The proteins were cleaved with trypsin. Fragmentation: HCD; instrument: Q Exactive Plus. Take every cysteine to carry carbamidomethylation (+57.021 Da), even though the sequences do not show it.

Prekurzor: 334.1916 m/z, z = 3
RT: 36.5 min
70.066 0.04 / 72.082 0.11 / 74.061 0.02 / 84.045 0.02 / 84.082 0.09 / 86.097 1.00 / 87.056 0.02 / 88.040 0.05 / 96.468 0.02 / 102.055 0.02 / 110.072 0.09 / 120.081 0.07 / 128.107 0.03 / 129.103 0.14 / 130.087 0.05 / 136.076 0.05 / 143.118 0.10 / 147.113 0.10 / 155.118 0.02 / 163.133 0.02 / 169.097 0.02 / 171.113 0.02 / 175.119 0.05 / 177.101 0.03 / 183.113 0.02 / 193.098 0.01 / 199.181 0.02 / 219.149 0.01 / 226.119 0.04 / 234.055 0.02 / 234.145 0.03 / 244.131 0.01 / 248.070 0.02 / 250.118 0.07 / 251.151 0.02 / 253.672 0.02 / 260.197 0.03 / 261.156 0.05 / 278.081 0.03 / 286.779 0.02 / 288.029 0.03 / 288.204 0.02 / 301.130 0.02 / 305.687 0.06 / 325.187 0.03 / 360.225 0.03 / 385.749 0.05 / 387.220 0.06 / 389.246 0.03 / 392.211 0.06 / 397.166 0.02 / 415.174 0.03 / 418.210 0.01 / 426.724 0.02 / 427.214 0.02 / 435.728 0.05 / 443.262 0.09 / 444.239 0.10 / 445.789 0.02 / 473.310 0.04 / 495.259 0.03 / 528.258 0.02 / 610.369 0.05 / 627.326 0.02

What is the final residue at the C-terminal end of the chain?
Lysine, symbol K.

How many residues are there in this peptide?
8 residues long.

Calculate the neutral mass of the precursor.
The neutral mass is 999.553 Da, from (m/z − 1.00728) × 3.

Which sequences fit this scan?
INYHIVNK, probability 0.99

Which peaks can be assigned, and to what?
147.113	y(1)
74.061	y(1)++
261.156	y(2)
360.225	y(3)
473.310	y(4)
610.369	y(5)
305.687	y(5)++
387.220	y(6)++
444.239	y(7)++
528.258	b(4)
129.103	y(1)-H2O
130.087	y(1)-NH3
244.131	y(2)-NH3
435.728	y(7)-NH3++
251.151	HI internal
301.130	YH internal
415.174	NYH internal
72.082	V immonium
84.082	K-NH3 immonium
86.097	L/I immonium
87.056	N immonium
110.072	H immonium
136.076	Y immonium

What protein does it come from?
methylenetetrahydrofolate reductase (NADPH) (WBGene00105562, A0A2A6CWW5, Pristionchus pacificus), residues 580 to 587.

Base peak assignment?
mz=86.097; ion=L/I immonium; description=the immonium ion of leucine or isoleucine

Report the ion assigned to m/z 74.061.
That's y(1)++ at m/z 74.061, in other words the last residue (K), charge 2+.

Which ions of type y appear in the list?
y1, y2, y3, y4, y5, y6 and y7.